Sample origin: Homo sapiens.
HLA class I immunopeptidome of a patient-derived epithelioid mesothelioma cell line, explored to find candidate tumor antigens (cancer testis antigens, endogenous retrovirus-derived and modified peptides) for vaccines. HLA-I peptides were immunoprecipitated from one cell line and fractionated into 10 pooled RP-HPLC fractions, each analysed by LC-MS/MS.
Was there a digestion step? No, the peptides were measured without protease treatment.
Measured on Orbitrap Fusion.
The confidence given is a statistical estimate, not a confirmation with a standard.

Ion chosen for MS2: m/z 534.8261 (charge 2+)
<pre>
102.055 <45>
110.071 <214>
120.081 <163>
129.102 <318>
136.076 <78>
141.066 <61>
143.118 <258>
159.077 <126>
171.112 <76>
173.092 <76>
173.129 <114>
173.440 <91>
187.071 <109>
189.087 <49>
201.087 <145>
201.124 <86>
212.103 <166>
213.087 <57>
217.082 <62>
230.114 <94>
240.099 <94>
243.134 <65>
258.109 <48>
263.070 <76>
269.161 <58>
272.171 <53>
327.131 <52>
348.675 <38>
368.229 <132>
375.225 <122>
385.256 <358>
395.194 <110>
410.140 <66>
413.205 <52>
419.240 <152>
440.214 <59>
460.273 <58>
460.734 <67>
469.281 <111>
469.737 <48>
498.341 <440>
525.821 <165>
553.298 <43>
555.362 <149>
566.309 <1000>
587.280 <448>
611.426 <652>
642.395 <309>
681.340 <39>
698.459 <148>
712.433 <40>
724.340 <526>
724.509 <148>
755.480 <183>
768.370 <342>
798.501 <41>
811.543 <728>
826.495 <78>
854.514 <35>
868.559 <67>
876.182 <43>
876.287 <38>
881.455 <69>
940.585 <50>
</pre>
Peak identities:
385.256  y3 +PRI
498.341  y4 +L
611.426  y5 +L
724.509  y6 +I
811.543  y7 +S
940.585  y8 +E
258.109  b2 +QE
469.281  b8++
368.229  y3-NH3
240.099  b2-H2O
327.131  b3-H2O
440.214  b4-H2O
553.298  b5-H2O
460.273  b8-H2O++
230.114  a2
525.821  prec-H2O++
102.055  imm(E)
Suggested sequence: QESILLPRI (very strong)
Molecular formula: C48H85N13O14
Calculated monoisotopic mass: 1067.6339 Da
Precursor mass error: +3.5 ppm
Bond coverage: 7 of 8
Protein match: Spatacsin (SPG11, Q96JI7)
Protein positions: 862-870
Species: Homo sapiens
Residues whose order the peaks leave open: P7-R8